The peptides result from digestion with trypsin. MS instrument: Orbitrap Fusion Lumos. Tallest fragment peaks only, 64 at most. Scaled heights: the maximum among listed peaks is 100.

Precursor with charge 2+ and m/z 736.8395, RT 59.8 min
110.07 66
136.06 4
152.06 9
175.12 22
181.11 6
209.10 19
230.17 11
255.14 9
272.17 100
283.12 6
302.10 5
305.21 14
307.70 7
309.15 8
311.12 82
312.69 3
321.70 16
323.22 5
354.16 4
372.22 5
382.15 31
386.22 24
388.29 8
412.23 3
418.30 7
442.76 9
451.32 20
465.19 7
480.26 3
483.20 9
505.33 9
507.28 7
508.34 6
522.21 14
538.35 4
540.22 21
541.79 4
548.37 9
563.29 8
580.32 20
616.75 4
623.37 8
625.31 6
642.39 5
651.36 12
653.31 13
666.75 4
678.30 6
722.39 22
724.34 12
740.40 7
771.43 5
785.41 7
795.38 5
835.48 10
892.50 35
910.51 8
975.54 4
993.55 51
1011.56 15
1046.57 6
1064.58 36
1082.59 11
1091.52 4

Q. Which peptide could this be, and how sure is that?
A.
1. (+42.01)-MHATGLAAPAGT(+79.97)PR - 99%

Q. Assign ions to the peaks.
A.
110.07,imm H
175.12,y1
181.11,HA-CO internal
209.10,HA internal
255.14,y2-NH3
272.17,y2
283.12,a2
311.12,b2
354.16,a3
382.15,b3
412.23,y4-H3PO4
465.19,b4-H2O
483.20,b4
522.21,b5-H2O
540.22,b5
580.32,y6-H3PO4
625.31,a6
651.36,y7-H3PO4
653.31,b6
678.30,y6
722.39,y8-H3PO4
724.34,b7
795.38,b8
835.48,y9-H3PO4
892.50,y10-H3PO4
993.55,y11-H3PO4
1064.58,y12-H3PO4
1091.52,y11